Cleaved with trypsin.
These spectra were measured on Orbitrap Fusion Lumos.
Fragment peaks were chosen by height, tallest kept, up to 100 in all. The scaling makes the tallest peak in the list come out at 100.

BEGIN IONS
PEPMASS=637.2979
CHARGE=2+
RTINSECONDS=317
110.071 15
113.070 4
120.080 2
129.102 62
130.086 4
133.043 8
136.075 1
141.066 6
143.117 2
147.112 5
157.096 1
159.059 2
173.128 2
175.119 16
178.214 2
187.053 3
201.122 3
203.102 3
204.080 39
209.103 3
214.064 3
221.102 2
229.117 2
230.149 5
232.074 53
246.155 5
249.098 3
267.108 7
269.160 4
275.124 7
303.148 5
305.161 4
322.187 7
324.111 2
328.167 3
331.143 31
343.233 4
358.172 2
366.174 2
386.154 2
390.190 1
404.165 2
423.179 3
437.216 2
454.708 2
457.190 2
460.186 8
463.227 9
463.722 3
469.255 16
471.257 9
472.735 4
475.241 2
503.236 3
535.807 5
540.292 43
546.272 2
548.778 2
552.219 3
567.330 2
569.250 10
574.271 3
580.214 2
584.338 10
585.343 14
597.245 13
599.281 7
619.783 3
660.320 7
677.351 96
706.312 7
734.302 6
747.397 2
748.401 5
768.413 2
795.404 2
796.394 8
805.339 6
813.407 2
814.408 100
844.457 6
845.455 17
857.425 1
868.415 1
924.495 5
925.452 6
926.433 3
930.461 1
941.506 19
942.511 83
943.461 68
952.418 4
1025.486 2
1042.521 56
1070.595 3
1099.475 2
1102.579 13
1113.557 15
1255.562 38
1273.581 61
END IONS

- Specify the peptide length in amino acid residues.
  Its length is 10 residues.

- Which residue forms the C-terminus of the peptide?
  Arginine, written R.

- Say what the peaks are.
  110.071,imm(H)
120.080,imm(F)
133.043,a1
175.119,y1
201.122,internal-VE-CO
204.080,a2
209.103,internal-HA
214.064,b2-H2O
229.117,internal-VE
232.074,b2
249.098,internal-EH-H2O
267.108,internal-EH
275.124,internal-HH
303.148,a3
305.161,y2-NH3
322.187,y2
331.143,b3
366.174,internal-VEH
386.154,internal-EHH-H2O
404.165,internal-EHH
437.216,internal-AVEH
460.186,b4
463.227,y7-H2O^2
469.255,y3
503.236,internal-VEHH
540.292,y4
569.250,a5
597.245,b5
660.320,y5-NH3
677.351,y5
706.312,a6
734.302,b6
805.339,b7
814.408,y6
926.433,y7-NH3
1025.486,y8-NH3
1042.521,y8
1099.475,b9
1113.557,y9
1273.581,precursor

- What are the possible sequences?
  C(+57.02)AVEHHAFFR
Match confidence: almost certain

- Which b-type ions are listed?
  b2, b3, b4, b5, b6, b7 and b9.

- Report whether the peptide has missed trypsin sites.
  Missed sites: 0.